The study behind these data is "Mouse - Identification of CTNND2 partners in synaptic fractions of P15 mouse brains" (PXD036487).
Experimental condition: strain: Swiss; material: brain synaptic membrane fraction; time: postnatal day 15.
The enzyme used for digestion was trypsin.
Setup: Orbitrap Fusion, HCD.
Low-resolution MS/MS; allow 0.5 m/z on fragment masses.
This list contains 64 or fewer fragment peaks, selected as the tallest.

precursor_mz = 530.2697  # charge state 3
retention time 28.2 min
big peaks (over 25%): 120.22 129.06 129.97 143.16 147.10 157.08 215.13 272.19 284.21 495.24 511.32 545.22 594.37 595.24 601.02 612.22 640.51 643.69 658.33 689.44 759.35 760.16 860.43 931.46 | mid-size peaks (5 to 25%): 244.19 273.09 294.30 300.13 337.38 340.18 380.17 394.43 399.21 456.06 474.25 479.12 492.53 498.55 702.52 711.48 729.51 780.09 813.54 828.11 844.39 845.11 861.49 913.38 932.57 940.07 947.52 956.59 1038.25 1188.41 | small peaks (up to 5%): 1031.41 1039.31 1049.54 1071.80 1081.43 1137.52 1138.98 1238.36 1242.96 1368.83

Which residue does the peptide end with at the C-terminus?
K (lysine).

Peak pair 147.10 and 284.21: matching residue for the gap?
The difference is 137.11, which corresponds to histidine (H), residue mass 137.06.

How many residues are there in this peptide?
It contains 14 residues.

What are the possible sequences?
KTEDAIATFNVDHK
Probability correct: 0.99

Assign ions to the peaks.
129.06 -> y1-H2O | 147.10 -> y1 | 284.21 -> y2 | 380.17 -> y6^2 | 399.21 -> y3 | 474.25 -> b4 | 545.22 -> b5 | 612.22 -> y5 | 658.33 -> b6 | 729.51 -> b7 | 759.35 -> y6 | 860.43 -> y7 | 861.49 -> y7+i | 931.46 -> y8

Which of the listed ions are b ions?
b4, b5, b6 and b7.